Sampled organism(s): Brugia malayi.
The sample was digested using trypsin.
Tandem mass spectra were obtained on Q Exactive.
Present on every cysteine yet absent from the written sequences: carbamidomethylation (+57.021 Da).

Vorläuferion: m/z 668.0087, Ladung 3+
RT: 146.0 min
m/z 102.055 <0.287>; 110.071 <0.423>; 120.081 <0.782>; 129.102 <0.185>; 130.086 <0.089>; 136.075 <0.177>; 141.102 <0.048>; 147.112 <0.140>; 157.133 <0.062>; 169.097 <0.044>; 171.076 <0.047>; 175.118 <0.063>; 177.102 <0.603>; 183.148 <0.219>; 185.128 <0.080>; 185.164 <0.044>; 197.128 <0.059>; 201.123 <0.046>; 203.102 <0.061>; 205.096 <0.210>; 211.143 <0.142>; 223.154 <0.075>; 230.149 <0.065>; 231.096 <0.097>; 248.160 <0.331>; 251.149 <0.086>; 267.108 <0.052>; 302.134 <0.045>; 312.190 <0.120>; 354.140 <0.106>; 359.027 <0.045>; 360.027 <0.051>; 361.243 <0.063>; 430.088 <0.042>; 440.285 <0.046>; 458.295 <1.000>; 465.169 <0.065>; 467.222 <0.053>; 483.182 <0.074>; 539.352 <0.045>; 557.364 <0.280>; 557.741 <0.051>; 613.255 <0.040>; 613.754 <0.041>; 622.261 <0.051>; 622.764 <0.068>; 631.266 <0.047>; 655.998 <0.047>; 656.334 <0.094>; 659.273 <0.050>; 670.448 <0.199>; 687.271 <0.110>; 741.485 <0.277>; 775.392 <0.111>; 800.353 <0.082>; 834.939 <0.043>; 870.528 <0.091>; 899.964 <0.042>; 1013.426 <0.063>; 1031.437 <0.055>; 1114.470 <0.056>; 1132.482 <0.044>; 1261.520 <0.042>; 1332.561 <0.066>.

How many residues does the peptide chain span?
19 residues in total.

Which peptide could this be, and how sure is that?
GFESEHISGSTEALVPLTK
Conf.: 99%

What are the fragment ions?
immonium E 102.055, immonium H 110.071, immonium F 120.081, y1-H2O 129.102, y1-NH3 130.086, y1 147.112, int. AL-CO 157.133, a2 177.102, int. PL-CO 183.148, int. AL 185.128, int. VP 197.128, int. IS 201.123, int. TE-CO 203.102, b2 205.096, int. PL 211.143, int. HI-CO 223.154, y2-H2O 230.149, int. TE 231.096, y2 248.160, int. HI 251.149, int. EH 267.108, int. TEA 302.134, int. PLT 312.190, int. SEH 354.140, y3 361.243, y4-H2O 440.285, y4 458.295, int. SEHI 467.222, int. ESEH 483.182, y5-H2O 539.352, y5 557.364, b11-H2O^2+ 557.741, b12-H2O^2+ 622.261, b12-H2O^2+ M+1 622.764, b12^2+ 631.266, a6 659.273, y6 670.448, b6 687.271, y7 741.485, b7 800.353, y16^2+ 834.939, y8 870.528, b10-H2O 1013.426, b10 1031.437, b11-H2O 1114.470, b11 1132.482, b12 1261.520, b13 1332.561

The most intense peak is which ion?
m/z 458.295 is due to y4, that is, the last 4 residues (PLTK), charge 1+.